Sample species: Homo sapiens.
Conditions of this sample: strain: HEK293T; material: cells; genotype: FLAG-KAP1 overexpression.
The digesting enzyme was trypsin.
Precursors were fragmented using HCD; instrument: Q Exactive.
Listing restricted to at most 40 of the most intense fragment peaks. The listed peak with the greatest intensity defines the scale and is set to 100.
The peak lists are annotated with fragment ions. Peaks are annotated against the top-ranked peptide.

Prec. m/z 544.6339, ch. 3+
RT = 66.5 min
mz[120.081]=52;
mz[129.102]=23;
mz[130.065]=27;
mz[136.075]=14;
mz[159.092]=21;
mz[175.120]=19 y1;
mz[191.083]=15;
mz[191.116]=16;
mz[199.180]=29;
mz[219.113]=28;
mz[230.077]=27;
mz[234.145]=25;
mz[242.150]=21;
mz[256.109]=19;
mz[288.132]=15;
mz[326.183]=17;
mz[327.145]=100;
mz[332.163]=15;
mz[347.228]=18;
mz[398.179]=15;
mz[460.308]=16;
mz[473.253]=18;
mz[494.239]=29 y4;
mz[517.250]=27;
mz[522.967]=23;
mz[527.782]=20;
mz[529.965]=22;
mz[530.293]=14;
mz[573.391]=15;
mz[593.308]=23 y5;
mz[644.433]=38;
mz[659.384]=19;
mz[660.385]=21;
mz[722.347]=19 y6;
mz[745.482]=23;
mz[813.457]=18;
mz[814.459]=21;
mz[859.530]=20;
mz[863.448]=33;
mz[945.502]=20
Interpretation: LATALAGLAQEVATM[Oxidation]R
Confidence in the match: very likely
Other possibilities: none in contention
Mods: oxidation on M15
Chemical formula: C69H122N20O23S
Precursor mass error: +5.3 ppm
Intensity explained: 9%
Backbone bonds with an ion: 4 of 15
Protein: Protein KRBA1 (KRBA1, A5PL33)
Residues whose order the peaks leave open: L1-Q10, A13-M15